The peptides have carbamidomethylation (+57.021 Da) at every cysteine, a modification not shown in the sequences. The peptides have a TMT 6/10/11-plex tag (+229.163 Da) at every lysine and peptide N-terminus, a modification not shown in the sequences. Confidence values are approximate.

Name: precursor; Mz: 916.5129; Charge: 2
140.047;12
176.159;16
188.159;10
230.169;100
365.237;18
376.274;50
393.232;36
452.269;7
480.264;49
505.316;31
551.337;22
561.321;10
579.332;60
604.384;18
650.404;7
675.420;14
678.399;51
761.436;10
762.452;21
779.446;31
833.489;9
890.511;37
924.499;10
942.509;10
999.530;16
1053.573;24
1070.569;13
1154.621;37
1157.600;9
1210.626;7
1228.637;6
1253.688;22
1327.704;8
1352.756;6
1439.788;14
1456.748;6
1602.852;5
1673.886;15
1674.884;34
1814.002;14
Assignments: 376.274 is y1+ +K, 505.316 is y2+ +E, 604.384 is y3+ +V, 675.420 is y4+ +A, 762.452 is y5+ +S, 833.489 is y6+ +A, 890.511 is y7+ +G, 1053.573 is y8+ +Y, 1154.621 is y9+ +T, 1253.688 is y10+ +V, 1352.756 is y11+ +V, 1439.788 is y12+ +S, 393.232 is b1+ +Y, 480.264 is b2+ +S, 579.332 is b3+ +V, 678.399 is b4+ +V, 779.446 is b5+ +T, 942.509 is b6+ +Y, 999.530 is b7+ +G, 1070.569 is b8+ +A, 1157.600 is b9+ +S, 1228.637 is b10+ +A, 1327.704 is b11+ +V, 1456.748 is b12+ +E, 561.321 is b3-H2O+, 761.436 is b5-H2O+, 924.499 is b6-H2O+, 1210.626 is b10-H2O+, 365.237 is a1+, 452.269 is a2+, 551.337 is a3+, 650.404 is a4+, 230.169 is tag ion
Proposed peptide: YSVVTYGASAVEK
Match probability: 0.99
Formula: C78[13C]8H136N16[15N]2O25
Monoisotopic mass: 1831.0133 Da
Explained intensity: 88%
Cleavages seen: 12 of 12
Taxon: Nematostella vectensis
Measured neutral mass: 1831.011 Da

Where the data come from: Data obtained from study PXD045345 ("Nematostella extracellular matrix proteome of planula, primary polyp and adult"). The material is from Nematostella vectensis. Sample conditions: material: decellularized mesoglea (extracellular matrix). Enzyme: trypsin. Instrument: Q Exactive.